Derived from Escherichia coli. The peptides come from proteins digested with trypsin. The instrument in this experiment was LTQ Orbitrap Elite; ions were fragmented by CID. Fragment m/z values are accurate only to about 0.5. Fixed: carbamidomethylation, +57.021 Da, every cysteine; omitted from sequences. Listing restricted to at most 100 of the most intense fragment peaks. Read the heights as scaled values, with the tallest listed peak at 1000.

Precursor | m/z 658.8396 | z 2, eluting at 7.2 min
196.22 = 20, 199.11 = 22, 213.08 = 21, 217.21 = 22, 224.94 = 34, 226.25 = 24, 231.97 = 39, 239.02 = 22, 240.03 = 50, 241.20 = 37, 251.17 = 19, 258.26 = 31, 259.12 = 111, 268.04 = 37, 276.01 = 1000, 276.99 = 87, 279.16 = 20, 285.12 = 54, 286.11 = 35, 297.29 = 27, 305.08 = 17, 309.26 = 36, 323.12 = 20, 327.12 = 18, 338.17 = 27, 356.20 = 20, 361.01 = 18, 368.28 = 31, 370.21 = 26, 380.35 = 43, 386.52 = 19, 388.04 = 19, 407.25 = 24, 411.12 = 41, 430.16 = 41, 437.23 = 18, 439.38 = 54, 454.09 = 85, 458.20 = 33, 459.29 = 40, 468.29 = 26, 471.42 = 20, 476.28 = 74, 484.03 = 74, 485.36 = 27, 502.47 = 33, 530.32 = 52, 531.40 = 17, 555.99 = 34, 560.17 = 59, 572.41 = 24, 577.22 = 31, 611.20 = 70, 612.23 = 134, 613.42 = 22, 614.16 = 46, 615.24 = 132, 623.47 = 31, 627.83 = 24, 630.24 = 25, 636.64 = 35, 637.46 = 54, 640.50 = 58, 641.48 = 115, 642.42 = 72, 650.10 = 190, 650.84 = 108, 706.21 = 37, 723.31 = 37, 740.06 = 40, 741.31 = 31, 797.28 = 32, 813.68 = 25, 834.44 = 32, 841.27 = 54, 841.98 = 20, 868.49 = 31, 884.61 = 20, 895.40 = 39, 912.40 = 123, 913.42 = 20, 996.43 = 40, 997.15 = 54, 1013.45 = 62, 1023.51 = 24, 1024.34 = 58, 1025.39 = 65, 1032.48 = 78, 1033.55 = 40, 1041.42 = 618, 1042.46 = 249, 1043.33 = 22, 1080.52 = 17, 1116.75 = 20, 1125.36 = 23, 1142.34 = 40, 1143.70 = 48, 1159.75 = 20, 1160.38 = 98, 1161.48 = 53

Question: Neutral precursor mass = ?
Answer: 1315.665 Da, the result of (m/z minus 1.00728) times 2.

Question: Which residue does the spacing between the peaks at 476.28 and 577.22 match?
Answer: Delta = 100.94; match: threonine (T) (residue mass 101.05).

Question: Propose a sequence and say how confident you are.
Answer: RQAQQQTAETR
P(correct): 99%

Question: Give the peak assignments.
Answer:
  276.01 y2
  1041.42 b9
  1042.46 b9 M+1
  612.23 b5
  912.40 b8
  259.12 y2-NH3
  1160.38 y10
  1032.48 y9
  476.28 y4
  484.03 b4
  560.17 y5-NH3
  1024.34 b9-NH3
  285.12 b2
  841.27 b7
  1161.48 y10 M+1
  1033.55 y9 M+1
  895.40 b8-NH3
  268.04 b2-NH3
  723.31 b6-NH3
  458.20 y4-H2O
  577.22 y5
  338.17 b3-H2O
  1023.51 b9-H2O
  1125.36 b10-NH3
  613.42 b5 M+1
  913.42 b8 M+1

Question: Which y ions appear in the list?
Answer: y2, y4, y5, y9 and y10.

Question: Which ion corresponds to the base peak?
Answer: The signal at m/z 276.01 corresponds to y2, namely the last 2 residues (TR), charge 1+.

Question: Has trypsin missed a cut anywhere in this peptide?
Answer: Cleavage was missed after R1, for a total of 1.

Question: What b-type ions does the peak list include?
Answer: b2, b4, b5, b7, b8 and b9.